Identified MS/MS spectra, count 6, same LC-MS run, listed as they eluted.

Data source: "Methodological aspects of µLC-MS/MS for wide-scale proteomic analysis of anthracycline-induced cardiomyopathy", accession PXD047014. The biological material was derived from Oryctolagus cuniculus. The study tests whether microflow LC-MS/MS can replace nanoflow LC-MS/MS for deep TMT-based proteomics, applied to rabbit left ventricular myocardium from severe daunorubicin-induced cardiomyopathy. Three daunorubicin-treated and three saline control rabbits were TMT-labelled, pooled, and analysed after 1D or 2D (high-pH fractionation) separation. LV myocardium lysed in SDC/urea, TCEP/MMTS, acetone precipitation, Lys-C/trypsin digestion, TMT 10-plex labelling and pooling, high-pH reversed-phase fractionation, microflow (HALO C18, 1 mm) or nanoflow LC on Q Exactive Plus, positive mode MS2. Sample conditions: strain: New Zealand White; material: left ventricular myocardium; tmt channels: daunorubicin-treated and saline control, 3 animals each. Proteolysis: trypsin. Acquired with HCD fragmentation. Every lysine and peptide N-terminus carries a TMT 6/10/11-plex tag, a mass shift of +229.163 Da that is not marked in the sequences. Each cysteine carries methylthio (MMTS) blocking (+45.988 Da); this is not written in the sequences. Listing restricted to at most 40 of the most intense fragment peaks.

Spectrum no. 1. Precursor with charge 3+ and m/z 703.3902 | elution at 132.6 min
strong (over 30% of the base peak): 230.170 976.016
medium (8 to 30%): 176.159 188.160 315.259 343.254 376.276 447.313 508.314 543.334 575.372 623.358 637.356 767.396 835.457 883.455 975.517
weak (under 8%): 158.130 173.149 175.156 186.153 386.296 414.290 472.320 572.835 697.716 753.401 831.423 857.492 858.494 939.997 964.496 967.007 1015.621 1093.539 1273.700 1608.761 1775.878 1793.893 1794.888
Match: LAEKDEEMEQAK
Match confidence: 0.99
Competing matches: none
Calculated mass: 2107.1440 Da
Precursor error: +2.3 ppm
Share of listed intensity explained: 70%
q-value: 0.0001
Order not shown by the fragments: K4-D5, M8-E9
Ion assignments: 376.276 (y1), 447.313 (y2), 575.372 (y3), 835.457 (y5), 964.496 (y6), 1093.539 (y7), 883.455 (y11++), 343.254 (b1), 414.290 (b2), 543.334 (b3), 1015.621 (b5), 508.314 (b5++), 572.835 (b6++), 1273.700 (b7), 637.356 (b7++), 767.396 (b9++), 831.423 (b10++), 315.259 (a1), 386.296 (a2), 697.716 (prec-NH3+++), 230.170 (cleaved tag)

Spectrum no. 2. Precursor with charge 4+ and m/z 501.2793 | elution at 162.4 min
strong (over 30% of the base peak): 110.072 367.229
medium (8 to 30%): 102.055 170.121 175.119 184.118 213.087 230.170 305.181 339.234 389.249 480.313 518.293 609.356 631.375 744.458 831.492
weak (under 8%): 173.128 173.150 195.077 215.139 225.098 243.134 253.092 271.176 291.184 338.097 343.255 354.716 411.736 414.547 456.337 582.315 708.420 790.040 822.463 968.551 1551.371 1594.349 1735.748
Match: HLEVNPDHSIIETLR
Match confidence: 0.99
Competing matches: none
Calculated mass: 2001.0846 Da
Precursor error: +1.7 ppm
Share of listed intensity explained: 86%
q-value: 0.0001
Order not shown by the fragments: P6-D7, T13-L14
Ion assignments: 175.119 (y1), 389.249 (y3), 518.293 (y4), 631.375 (y5), 744.458 (y6), 831.492 (y7), 968.551 (y8), 367.229 (b1), 184.118 (b1++), 480.313 (b2), 609.356 (b3), 305.181 (b3++), 708.420 (b4), 354.716 (b4++), 822.463 (b5), 411.736 (b5++), 271.176 (y2-NH3), 339.234 (a1), 213.087 (internal PD), 215.139 (internal TL), 225.098 (internal HS), 243.134 (internal LE), 253.092 (internal DH), 102.055 (E immonium), 110.072 (H immonium), 230.170 (cleaved tag)

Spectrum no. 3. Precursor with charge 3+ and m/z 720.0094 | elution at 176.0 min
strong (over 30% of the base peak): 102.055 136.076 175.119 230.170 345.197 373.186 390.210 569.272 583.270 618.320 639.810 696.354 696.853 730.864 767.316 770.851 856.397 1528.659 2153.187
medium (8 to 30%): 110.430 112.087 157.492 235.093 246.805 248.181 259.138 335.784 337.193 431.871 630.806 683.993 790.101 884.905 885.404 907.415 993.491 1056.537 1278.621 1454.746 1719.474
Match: DERDQYELLCLDNTR
Match confidence: 0.99
Competing matches: none
Calculated mass: 2157.0033 Da
Precursor error: +1.4 ppm
Share of listed intensity explained: 71%
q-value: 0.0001
Order not shown by the fragments: E2-R3, Q5-E7, L11-D12, N13-T14
Ion assignments: 175.119 (y1), 390.210 (y3), 618.320 (y5), 767.316 (y6), 993.491 (y8), 1528.659 (y12), 907.415 (y14++), 345.197 (b1), 373.186 (b4++), 583.270 (b7++), 1278.621 (b8), 639.810 (b8++), 696.354 (b9++), 770.851 (b10++), 884.905 (b12++), 259.138 (y2-NH3), 856.397 (b5-NH3), 630.806 (b8-H2O++), 102.055 (E immonium), 112.087 (R-NH3 immonium), 136.076 (Y immonium), 230.170 (cleaved tag), 696.853 (b9++ isotope), 885.404 (b12++ isotope)

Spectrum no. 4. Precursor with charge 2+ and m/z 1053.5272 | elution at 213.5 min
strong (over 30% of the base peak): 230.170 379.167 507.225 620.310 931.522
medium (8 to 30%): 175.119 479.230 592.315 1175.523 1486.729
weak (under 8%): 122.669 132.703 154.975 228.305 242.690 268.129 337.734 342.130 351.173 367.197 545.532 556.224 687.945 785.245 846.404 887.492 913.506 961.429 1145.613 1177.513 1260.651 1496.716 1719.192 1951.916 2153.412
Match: CQLPEDVDPTSVTSALR
Match confidence: 0.90
Competing matches: none
Calculated mass: 2105.0336 Da
Precursor error: +3.0 ppm
Share of listed intensity explained: 84%
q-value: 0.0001
Order not shown by the fragments: P4-E5, V7-D8, P9-L16
Ion assignments: 175.119 (y1), 931.522 (y9), 1145.613 (y11), 1260.651 (y12), 1486.729 (y14), 379.167 (b1), 507.225 (b2), 620.310 (b3), 846.404 (b5), 961.429 (b6), 1175.523 (b8), 913.506 (y9-H2O), 351.173 (a1), 479.230 (a2), 592.315 (a3), 342.130 (internal PED), 556.224 (internal PEDVD), 230.170 (cleaved tag)

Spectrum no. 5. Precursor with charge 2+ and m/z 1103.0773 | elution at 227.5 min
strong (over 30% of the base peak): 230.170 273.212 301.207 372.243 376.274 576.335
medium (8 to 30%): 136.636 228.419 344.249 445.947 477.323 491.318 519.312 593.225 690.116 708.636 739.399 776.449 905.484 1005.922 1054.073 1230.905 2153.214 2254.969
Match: AAFGLSEAGFNTACITK
Match confidence: 0.99
Competing matches: none
Calculated mass: 2204.1375 Da
Precursor error: +1.1 ppm
Share of listed intensity explained: 70%
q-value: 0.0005
Order not shown by the fragments: L5-S6, A8-A13, C14-I15
Ion assignments: 376.274 (y1), 477.323 (y2), 739.399 (y4), 301.207 (b1), 372.243 (b2), 519.312 (b3), 576.335 (b4), 776.449 (b6), 905.484 (b7), 273.212 (a1), 344.249 (a2), 491.318 (a3), 230.170 (cleaved tag)

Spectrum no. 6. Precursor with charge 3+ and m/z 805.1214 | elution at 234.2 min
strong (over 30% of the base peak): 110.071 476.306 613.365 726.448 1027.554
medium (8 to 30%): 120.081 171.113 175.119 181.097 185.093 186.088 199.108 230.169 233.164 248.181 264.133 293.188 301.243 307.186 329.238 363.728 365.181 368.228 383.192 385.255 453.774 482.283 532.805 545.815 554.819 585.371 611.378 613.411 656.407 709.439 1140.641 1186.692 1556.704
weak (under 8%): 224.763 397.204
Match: VFHLPTTTFIGGQESALPLR
Match confidence: 0.90
Competing matches: none
Calculated mass: 2412.3368 Da
Precursor error: +2.3 ppm
Share of listed intensity explained: 75%
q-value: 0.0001
Order not shown by the fragments: P5-F9, G11-E14, S15-L17, P18-L19
Ion assignments: 175.119 (y1), 385.255 (y3), 656.407 (y6), 1027.554 (y10), 1140.641 (y11), 329.238 (b1), 476.306 (b2), 613.365 (b3), 307.186 (b3++), 726.448 (b4), 363.728 (b4++), 368.228 (y3-NH3), 453.774 (b6-H2O++), 554.819 (b8-H2O++), 301.243 (a1), 585.371 (a3), 171.113 (internal IG), 181.097 (internal PT-H2O), 186.088 (internal GQ), 199.108 (internal PT), 110.071 (H immonium), 120.081 (F immonium), 230.169 (cleaved tag)